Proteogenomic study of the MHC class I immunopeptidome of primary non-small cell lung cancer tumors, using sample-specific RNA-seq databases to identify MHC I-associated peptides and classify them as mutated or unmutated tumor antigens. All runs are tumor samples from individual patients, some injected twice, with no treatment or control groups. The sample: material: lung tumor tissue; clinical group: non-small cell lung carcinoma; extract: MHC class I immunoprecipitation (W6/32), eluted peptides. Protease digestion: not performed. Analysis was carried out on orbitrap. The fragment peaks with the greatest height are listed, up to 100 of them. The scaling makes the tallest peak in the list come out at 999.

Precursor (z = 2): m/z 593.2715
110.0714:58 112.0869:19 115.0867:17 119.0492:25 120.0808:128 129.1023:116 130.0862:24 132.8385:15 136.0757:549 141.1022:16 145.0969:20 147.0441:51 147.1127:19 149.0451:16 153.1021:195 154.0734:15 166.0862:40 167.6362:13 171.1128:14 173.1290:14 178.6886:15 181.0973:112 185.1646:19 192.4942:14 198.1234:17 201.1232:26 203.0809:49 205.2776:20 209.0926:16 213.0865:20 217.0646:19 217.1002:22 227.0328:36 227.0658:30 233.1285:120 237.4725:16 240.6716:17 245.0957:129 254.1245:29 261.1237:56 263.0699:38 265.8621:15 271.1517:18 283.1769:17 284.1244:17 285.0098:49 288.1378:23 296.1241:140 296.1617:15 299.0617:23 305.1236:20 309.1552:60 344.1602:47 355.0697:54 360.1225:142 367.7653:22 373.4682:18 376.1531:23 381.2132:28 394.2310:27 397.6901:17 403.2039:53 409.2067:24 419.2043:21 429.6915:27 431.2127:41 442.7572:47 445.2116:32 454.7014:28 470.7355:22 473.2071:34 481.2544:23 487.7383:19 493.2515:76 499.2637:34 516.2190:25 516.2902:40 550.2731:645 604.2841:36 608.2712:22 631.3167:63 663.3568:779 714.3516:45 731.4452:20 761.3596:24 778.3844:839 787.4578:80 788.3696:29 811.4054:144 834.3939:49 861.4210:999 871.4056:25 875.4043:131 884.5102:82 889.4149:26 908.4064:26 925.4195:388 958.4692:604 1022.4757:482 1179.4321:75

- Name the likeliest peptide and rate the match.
  YPM[+15.9949]DLGGRNF 0.99

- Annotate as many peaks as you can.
  112.09: imm. R-NH3
120.08: imm. F
136.08: imm. Y
166.09: y1
171.11: int LG
217.10: int PM[+15.9949]-CO
233.13: a2
245.10: int PM[+15.9949]
261.12: b2
263.07: int M[+15.9949]D
271.15: int RN
344.16: b3-CH4SO
360.12: int PM[+15.9949]D
376.15: int M[+15.9949]DL
419.20: y3-NH3
454.70: y8-NH3++
473.21: int PM[+15.9949]DL
493.25: y4
550.27: y5
663.36: y6
761.36: y7-NH3
778.38: y7
861.42: y8-CH4SO
925.42: y8
958.47: y9-CH4SO
1022.48: y9

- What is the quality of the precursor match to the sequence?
  Theoretical m/z = 593.2715, thus error = 0.0 ppm.